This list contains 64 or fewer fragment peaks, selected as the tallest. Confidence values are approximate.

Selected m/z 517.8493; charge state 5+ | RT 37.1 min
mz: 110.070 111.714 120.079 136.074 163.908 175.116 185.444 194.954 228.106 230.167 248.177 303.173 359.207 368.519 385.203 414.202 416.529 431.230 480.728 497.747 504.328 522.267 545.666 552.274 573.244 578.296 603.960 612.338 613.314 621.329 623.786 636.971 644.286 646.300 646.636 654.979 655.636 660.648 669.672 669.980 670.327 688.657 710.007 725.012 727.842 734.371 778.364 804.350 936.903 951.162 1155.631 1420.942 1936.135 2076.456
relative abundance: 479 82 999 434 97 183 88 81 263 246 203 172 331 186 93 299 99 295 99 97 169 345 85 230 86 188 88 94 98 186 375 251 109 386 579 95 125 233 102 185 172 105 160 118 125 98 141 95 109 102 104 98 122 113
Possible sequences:
- [+229.1629]-EYVC[+57.0215]RGHDYERLEAFQQR: 99%
Mods: a TMT 6/10/11-plex tag on the N-terminus and carbamidomethylation on C4 | Theoretical neutral mass: 2584.2444 Da | Error: -13.2 ppm | Intensity explained: 58% | Bond coverage: 11 of 17 | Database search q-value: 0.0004 | Species: Mus musculus
Fragment annotation: 175.116 is y1, 303.173 is y2, 431.230 is y3, 578.296 is y4, 670.327 is y10^2, 727.842 is y11^2, 655.636 is y15^3, 688.657 is y16^3, 359.207 is b1, 522.267 is b2, 497.747 is b6^2, 623.786 is b8^2, 646.300 is b13^3, 669.980 is b14^3, 414.202 is y3-NH3, 110.070 is imm. H, 120.079 is imm. F, 136.074 is imm. Y, 230.167 is whole tag, 646.636 is b13^3 iso1

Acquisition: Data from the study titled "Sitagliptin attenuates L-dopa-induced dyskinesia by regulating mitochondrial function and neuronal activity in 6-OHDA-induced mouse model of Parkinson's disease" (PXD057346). organism=Mus musculus. Experimental condition: run type: fraction series; material: striatum; mixed conditions: vehicle + L-dopa and sitagliptin + L-dopa; fraction: fraction 11. Proteins were subjected to digestion with trypsin. Instrument = Orbitrap Exploris 240; fragmentation = HCD.